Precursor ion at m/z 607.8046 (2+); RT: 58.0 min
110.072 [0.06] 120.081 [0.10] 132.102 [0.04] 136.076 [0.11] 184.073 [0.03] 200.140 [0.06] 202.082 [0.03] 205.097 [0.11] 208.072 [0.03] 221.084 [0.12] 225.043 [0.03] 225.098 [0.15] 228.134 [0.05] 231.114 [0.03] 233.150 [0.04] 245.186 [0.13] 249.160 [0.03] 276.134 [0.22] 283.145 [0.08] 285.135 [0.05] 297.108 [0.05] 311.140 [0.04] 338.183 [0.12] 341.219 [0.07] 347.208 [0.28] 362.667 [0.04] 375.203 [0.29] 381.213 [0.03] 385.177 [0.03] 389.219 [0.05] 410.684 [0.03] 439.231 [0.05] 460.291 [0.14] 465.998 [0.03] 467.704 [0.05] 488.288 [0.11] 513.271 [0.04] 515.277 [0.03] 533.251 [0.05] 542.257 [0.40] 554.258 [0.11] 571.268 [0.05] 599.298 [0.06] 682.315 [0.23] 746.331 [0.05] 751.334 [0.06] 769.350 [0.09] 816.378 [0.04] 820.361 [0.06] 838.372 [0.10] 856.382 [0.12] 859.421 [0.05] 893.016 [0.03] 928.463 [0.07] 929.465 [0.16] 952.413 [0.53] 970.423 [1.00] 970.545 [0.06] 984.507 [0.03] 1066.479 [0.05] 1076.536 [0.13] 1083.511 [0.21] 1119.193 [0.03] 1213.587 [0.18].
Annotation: 132.102 y1, 245.186 y2, 225.098 b2, 338.183 b3, 439.231 b4, 554.258 b5, 682.315 b6, 769.350 b7, 385.177 b7^2, 856.382 b8, 970.423 b9, 1083.511 b10, 542.257 b10^2, 341.219 y3-H2O, 859.421 y8-H2O, 751.334 b7-H2O, 838.372 b8-H2O, 952.413 b9-H2O, 1066.479 b10-NH3, 533.251 b10-H2O^2, 184.073 int SN-H2O, 200.140 int NL-CO, 202.082 int SN, 228.134 int NL, 110.072 imm(H)
Peptide call: SHLTDQSSNLL
Estimated probability: 0.99
Modifications: none
Chemical formula: C50H83N15O20
Theoretical neutral mass: 1213.5939 Da
Precursor error: +0.6 ppm
Source protein: Lysine-specific demethylase 2A (KDM2A, Q9Y2K7)
Measured neutral mass: 1213.595 Da
Stretches of unproven order: S1-H2

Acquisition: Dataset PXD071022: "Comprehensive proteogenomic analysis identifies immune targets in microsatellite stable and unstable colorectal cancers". Source organism: Homo sapiens. The sample: material: primary tumor tissue (colon); clinical group: colorectal adenocarcinoma; extract: HLA class I peptides (W6/32 immunoprecipitation). Prep note: protease digestion skipped. Spectra from Orbitrap Ascend.